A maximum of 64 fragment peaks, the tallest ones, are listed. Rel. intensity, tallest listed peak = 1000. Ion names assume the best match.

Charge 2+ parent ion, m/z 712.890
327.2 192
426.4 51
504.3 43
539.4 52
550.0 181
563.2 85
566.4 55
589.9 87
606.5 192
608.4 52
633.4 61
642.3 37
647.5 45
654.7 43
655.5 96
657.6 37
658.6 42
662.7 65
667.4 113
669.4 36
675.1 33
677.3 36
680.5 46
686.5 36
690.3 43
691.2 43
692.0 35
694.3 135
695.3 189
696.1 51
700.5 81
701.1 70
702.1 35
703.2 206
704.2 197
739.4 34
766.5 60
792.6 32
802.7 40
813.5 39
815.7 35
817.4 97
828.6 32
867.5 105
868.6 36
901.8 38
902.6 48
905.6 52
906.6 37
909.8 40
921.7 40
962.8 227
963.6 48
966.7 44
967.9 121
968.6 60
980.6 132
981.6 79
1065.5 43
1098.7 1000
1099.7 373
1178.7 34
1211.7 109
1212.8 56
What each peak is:
504.3: y5
633.4: y6 +E
817.4: y8 +IA
1098.7: y11 +PAL
550.0: y11++
1211.7: y12 +I
606.5: y12++
327.2: b3 +NVI
608.4: b6 +PAL
792.6: b8 +IA
921.7: b9 +E
1099.7: y11 isotope
1212.8: y12 isotope
Proposed peptide: NVIPALIAEGQGDK - 99%
Formula: C62H105N17O21; Calculated monoisotopic mass: 1423.7671 Da; Share of listed intensity explained: 41%; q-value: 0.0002; Residues the ladder does not order: N1-V2, P4-L6, I7-A8, G10-K14

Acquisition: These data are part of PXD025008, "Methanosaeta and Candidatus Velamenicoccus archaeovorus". Conditions of this sample: run type: fraction series; organism: Methanosaeta and Candidatus Velamenicoccus archaeovorus (enrichment culture); material: cells; medium: methanogenic medium with limonene as carbon source; extract: 10 000 S pellet (10kS cells); fraction: gel slice 01. Enzymatic digestion was performed using trypsin. Instrument: LTQ Orbitrap Velos; fragmentation: CID. MS2 resolution: low (0.5 m/z tolerance).